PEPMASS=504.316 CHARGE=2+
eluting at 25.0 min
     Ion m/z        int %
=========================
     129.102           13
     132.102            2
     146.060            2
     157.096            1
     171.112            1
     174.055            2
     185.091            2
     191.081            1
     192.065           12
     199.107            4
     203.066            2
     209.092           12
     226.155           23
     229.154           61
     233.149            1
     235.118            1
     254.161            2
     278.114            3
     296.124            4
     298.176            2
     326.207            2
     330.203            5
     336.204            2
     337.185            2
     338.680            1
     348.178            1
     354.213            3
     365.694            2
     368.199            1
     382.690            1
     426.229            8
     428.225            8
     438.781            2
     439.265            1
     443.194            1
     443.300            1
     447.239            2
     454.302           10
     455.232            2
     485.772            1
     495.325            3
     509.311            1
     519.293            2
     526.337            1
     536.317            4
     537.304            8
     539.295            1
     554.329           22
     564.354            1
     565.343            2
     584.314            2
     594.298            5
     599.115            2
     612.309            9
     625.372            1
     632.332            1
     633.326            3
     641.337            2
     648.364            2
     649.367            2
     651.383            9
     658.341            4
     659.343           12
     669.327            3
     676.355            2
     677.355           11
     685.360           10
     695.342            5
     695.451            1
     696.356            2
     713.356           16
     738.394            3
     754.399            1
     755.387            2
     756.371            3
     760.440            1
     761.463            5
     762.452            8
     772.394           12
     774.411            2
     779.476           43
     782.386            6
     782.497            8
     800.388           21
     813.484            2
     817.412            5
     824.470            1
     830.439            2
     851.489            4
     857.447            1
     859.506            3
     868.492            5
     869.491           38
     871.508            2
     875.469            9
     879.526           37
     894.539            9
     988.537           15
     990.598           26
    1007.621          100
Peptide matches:
1. KPSIQPKPL [99%]
Elemental formula: C47H82N12O12
Theoretical neutral mass: 1006.6175 Da
Share of listed intensity explained: 46%
Backbone bonds with an ion: 6 of 8
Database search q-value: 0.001
Protein match: Cyclic AMP-dependent transcription factor ATF-6 alpha (ATF6, P18850)
Species: Homo sapiens
Explained peaks: 132.102 y1 | 226.155 b2 | 229.154 y2 | 298.176 int PSI | 354.213 int QPK | 454.302 y4 | 526.337 a5 | 536.317 b5-H2O | 537.304 b5-NH3 | 554.329 b5 | 651.383 b6 | 761.463 b7-H2O | 762.452 b7-NH3 | 779.476 b7 | 859.506 b8-NH3 | 879.526 y8 | 1007.621 precursor

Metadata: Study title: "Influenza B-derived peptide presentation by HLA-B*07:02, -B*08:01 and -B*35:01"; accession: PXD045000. Sample species: Homo sapiens. Sample details: strain: C1R.B*07:02; material: B-lymphoblastoid cells; genotype: transfected with HLA-B*07:02; treatment: uninfected; extract: HLA class I peptides immunopurified with W6/32 antibody; fraction: pool 1. Undigested sample; no protease applied. MS used: Q Exactive.